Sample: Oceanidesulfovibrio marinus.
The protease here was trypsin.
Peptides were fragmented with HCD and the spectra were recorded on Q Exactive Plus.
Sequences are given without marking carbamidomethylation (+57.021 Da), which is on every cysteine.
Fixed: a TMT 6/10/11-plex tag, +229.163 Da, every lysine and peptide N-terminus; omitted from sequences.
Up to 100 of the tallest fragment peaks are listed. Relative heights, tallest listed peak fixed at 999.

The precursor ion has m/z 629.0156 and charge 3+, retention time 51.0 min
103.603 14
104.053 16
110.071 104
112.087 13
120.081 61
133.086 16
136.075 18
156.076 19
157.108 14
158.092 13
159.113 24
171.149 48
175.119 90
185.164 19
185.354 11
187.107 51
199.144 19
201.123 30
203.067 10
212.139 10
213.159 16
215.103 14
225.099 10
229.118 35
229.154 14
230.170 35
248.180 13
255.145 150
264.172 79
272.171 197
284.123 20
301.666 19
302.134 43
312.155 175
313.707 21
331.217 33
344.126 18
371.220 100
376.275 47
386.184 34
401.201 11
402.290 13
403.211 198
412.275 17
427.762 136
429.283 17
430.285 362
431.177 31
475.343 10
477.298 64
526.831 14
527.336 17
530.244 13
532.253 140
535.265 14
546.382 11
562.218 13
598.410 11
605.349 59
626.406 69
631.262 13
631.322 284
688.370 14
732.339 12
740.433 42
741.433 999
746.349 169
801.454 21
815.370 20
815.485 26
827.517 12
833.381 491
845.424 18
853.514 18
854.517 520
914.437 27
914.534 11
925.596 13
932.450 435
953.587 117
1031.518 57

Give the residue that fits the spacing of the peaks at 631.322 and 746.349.
For a gap of 115.027, the match is aspartate (D), with residue mass 115.027.

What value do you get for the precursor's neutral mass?
Result 1884.025 Da; calc: (m/z − 1.00728) × 3.

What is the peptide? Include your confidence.
TVPVDLVVSDVEMPR, probability 99%

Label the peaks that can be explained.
{"b5": 741.433, "b6": 854.517, "y7": 833.381, "y8": 932.450, "b2": 430.285, "y5": 631.322, "y3": 403.211, "y2": 272.171, "PVD internal": 312.155, "y6": 746.349, "y2-NH3": 255.145, "y4": 532.253, "b7": 953.587, "y1": 175.119, "b4": 626.406, "y9": 1031.518, "VS internal": 187.107, "VV-CO internal": 171.149, "VSD internal": 302.134, "whole tag": 230.170, "DL internal": 229.118, "y3-NH3": 386.184, "b1": 331.217, "SDVE internal": 431.177, "DL-CO internal": 201.123, "y8-H2O": 914.437, "VS-CO internal": 159.113, "VSD-H2O internal": 284.123, "y7-H2O": 815.370, "VV internal": 199.144, "LV-CO internal": 185.164, "b2-H2O": 412.275, "b3": 527.336, "LV internal": 213.159, "M immonium": 104.053, "y1-H2O": 157.108, "VD internal": 215.103, "a2": 402.290, "R-NH3 immonium": 112.087, "a7": 925.596, "y1-NH3": 158.092, "a4": 598.410, "VVSD internal": 401.201, "SD internal": 203.067}

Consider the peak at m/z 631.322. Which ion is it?
mz=631.322; ion=y5; description=the last 5 residues (VEMPR), charge 1+

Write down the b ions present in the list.
b1, b2, b3, b4, b5, b6 and b7.